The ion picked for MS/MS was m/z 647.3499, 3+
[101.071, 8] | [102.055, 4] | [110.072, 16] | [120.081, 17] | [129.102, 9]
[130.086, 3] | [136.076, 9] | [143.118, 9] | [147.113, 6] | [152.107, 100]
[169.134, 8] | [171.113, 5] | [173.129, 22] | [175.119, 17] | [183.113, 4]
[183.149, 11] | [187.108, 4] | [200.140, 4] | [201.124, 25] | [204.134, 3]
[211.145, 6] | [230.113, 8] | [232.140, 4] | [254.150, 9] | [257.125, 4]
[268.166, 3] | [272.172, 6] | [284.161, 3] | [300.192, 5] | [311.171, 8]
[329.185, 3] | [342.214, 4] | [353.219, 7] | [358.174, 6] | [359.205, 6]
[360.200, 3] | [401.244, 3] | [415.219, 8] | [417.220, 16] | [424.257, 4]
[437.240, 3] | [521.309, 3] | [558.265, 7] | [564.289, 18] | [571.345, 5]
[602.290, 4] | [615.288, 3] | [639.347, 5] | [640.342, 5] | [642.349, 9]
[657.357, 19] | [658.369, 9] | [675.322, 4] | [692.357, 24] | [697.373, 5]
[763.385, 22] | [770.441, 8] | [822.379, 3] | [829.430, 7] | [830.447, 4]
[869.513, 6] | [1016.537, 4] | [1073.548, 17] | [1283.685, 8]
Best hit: SLVTQQPLGGK(+68.03)AQFGGQR
How sure: 0.90
Other possibilities: none close
Formula: C85H138N26O26
Calculated mass: 1939.0276 Da
Precursor error: +0.2 ppm
Explained intensity: 51%
From protein: DNA-directed RNA polymerase subunit beta (rpoB, P0A8V4)
Position in protein: 1252-1269
Termini: one end was not made by the enzyme
Order not shown by the fragments: S1-L2, P7-L8, G10-K11, A12-Q13, G16-Q17
Peak assignments: 175.119 y1, 360.200 y3, 417.220 y4, 564.289 y5, 763.385 y7, 1016.537 y9, 1073.548 y10, 1283.685 y12, 642.349 y12++, 201.124 b2, 300.192 b3, 401.244 b4, 657.357 b6, 675.322 y6-NH3, 183.113 b2-H2O, 639.347 b6-H2O, 173.129 a2, 143.118 int. LG-CO, 171.113 int. LG, 183.149 int. PL-CO, 211.145 int. PL, 230.113 int. TQ, 254.150 int. GK(+68.03), 257.125 int. QQ, 268.166 int. K(+68.03)A, 311.171 int. GGK(+68.03), 329.185 int. VTQ, 358.174 int. TQQ, 424.257 int. LGGK(+68.03), 521.309 int. PLGGK(+68.03), 101.071 immonium Q, 120.081 immonium F

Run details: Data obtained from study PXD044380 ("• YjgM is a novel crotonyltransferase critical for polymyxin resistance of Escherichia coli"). Derived from Escherichia coli. Enzyme used for proteolysis: trypsin. Run on Q Exactive, fragmented with HCD.